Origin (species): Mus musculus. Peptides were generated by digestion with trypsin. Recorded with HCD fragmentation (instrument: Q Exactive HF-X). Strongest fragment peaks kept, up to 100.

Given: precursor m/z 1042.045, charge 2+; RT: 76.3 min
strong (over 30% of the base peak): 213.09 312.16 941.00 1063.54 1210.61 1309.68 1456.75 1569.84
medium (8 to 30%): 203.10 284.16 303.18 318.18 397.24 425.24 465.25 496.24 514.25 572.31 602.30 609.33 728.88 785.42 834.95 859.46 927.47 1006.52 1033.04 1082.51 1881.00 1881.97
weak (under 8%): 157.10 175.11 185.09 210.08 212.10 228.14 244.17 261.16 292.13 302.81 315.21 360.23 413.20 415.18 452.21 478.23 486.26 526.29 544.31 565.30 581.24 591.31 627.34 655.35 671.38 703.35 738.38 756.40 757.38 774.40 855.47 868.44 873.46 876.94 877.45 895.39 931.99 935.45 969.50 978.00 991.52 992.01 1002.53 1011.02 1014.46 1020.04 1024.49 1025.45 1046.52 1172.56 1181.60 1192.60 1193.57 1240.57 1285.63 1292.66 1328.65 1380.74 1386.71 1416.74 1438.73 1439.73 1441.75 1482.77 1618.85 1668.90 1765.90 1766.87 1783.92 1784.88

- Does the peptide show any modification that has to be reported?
  No reportable modification.

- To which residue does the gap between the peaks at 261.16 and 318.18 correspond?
  Observed difference: 57.02. Matching residue: glycine (G). Residue mass: 57.02.

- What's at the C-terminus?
  Lysine, written K.

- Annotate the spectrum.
  y3 +GGK (261.16); y4 +G (318.18); y5 +F (465.25); y6 +H (602.30); y7 +T (703.35); y8 +R (859.46); y9 +F (1006.52); y10 +G (1063.54); y11 +F (1210.61); y12 +V (1309.68); y13 +F (1456.75); y13 2+ (728.88); y14 +I (1569.84); y14 2+ (785.42); y15 +V (1668.90); y15 2+ (834.95); y16 +D (1783.92); y17 +P (1881.00); y17 2+ (941.00); y18 2+ +T (991.52); b2 +TT (203.10); b4 +PD (415.18); b5 +V (514.25); b6 +I (627.34); b7 +F (774.40); b8 +V (873.46); b12 (1380.74); b14 +TH (1618.85); b15 +F (1765.90); y10-NH3 (1046.52); y11-H2O (1192.60); y12-NH3 (1292.66); y13-H2O (1438.73); y13-NH3 (1439.73); y17-H2O 2+ (931.99); b2-H2O (185.09); b5-H2O (496.24); b6-H2O (609.33); b7-H2O (756.40); b8-H2O (855.47); b9-H2O (1002.53); a2 (175.11); a5 (486.26); precursor-H2O 2+ (1033.04); internal PD (213.09); internal PDV (312.16); internal VIF (360.23); internal TPDV (413.20); internal PDVI (425.24); internal PDVIF (572.31); internal PDVIFV (671.38)

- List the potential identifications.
  TTPDVIFVFGFRTHFGGGK
Estimated confidence: firm

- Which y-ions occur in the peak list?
  y3, y4, y5, y6, y7, y8, y9, y10, y11, y12, y13, y14, y15, y16, y17 and y18.

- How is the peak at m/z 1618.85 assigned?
  The identity of the m/z 1618.85 peak is b14: the first 14 residues (TTPDVIFVFGFRTH), charge 1+.